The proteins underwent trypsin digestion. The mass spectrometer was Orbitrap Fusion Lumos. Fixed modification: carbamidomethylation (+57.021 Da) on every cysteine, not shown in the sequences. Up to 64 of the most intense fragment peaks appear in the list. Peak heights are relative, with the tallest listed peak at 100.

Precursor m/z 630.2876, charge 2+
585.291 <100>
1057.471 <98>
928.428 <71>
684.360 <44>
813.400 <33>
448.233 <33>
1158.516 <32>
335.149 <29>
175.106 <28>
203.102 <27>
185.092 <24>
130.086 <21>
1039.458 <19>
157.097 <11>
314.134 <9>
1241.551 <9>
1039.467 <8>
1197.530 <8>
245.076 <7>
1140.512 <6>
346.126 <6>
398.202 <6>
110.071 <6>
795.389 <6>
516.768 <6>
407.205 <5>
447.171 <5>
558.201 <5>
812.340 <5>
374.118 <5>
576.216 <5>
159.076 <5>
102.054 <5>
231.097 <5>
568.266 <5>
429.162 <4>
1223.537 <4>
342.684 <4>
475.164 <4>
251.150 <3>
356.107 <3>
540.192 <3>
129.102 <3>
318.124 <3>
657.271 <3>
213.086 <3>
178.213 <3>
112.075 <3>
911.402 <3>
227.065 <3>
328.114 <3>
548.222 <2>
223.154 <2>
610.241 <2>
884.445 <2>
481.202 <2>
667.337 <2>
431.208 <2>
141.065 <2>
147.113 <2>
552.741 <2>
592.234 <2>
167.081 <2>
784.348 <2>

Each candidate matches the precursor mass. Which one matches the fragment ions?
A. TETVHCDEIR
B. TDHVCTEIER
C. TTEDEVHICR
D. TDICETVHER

Answer: C
Count of matched b and y ions: 5 for A, 1 for B, 14 for C and 1 for D.

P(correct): 99%
Matched peaks: 102.054 E immonium; 110.071 H immonium; 175.106 a2; 185.092 b2-H2O; 203.102 b2; 213.086 internal-TE-H2O; 223.154 internal-HI-CO; 227.065 internal-ED-H2O; 231.097 internal-TE; 245.076 internal-ED; 251.150 internal-HI; 314.134 b3-H2O; 318.124 y2-NH3; 328.114 internal-TED-H2O; 335.149 y2; 342.684 y5^2+; 346.126 internal-TED; 356.107 internal-EDE-H2O; 374.118 internal-EDE; 398.202 y6-H2O^2+; 407.205 y6^2+; 429.162 b4-H2O; 431.208 y3-NH3; 447.171 b4; 448.233 y3; 475.164 internal-TEDE; 481.202 internal-DEVH; 548.222 a5; 558.201 b5-H2O; 568.266 y4-NH3; 576.216 b5; 585.291 y4; 657.271 b6-H2O; 667.337 y5-NH3; 684.360 y5; 784.348 a7; 795.389 y6-H2O; 812.340 b7; 813.400 y6; 911.402 y7-NH3; 928.428 y7; 1039.467 y8-H2O; 1057.471 y8; 1140.512 y9-H2O; 1158.516 y9